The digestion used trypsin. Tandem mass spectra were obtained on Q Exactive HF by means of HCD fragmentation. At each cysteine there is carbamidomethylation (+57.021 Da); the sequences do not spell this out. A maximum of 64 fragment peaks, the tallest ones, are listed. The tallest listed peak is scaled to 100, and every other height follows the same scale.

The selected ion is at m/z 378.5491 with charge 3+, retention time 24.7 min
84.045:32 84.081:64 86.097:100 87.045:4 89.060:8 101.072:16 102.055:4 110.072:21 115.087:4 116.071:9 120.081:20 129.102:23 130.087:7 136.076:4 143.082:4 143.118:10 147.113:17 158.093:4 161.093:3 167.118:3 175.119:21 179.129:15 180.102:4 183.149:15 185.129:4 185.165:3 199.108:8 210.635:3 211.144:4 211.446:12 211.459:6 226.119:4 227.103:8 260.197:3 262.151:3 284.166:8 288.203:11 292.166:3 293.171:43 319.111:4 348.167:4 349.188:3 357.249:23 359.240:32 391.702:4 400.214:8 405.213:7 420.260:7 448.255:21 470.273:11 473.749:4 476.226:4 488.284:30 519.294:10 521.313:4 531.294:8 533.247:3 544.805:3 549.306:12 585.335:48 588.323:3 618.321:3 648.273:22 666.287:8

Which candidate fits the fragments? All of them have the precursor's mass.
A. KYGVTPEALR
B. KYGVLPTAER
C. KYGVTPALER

KYGVTPEALR (A). Matches (b and y ions) = 10 for A, 4 for B and 8 for C.

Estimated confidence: confident
Identified fragments: 86.097 (imm L/I) | 84.081 (imm K-NH3) | 585.335 (y5) | 293.171 (y5²⁺) | 359.240 (y3) | 84.045 (imm E-H2O) | 488.284 (y4) | 175.119 (y1) | 448.255 (b4) | 549.306 (b5) | 470.273 (y4-H2O) | 288.203 (y2) | 284.166 (y5-H2O²⁺) | 199.108 (int(TP)) | 227.103 (int(PE)) | 531.294 (b5-H2O) | 420.260 (a4) | 136.076 (imm Y) | 102.055 (imm E) | 185.129 (int(AL)) | 158.093 (y1-NH3) | 292.166 (b2) | 349.188 (b3)